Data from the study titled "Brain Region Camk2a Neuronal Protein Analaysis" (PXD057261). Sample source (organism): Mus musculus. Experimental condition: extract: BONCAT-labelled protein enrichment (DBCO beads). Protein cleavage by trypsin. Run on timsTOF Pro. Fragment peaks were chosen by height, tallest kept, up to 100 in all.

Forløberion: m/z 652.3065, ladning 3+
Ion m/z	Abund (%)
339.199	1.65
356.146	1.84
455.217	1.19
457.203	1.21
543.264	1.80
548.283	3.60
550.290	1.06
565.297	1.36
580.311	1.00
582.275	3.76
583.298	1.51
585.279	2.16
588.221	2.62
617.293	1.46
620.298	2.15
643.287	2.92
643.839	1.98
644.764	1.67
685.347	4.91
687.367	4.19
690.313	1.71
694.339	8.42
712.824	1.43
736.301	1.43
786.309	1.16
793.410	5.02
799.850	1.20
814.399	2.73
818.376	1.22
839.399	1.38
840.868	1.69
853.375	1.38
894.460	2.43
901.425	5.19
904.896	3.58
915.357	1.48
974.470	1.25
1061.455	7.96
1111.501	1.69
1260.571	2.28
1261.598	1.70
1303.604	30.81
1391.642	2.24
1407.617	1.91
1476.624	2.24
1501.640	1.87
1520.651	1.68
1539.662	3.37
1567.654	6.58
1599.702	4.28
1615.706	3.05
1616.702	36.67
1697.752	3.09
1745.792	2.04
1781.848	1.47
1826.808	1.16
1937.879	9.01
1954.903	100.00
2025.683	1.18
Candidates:
  [Glu->pyro-Glu]-EVKPEEVTC[Carbamidomethyl]SEHC[Carbamidomethyl]LQK, possible, 45%
Peaks accounted for: y4 (548.28), y5 (685.35), y6 (814.40), y7 (901.43), y8 (1061.46), y13 (1616.70), b3 (339.20), b5 (565.30), b6 (694.34), b7 (793.41), b8 (894.46), b12 (1407.62), b13 (1567.65), b14²⁺ (840.87), b15²⁺ (904.90), y12-H2O (1501.64), y13-NH3 (1599.70), y13-H2O²⁺ (799.85), y15-NH3 (1826.81), a13 (1539.66), precursor (1954.90), int. PEE (356.15)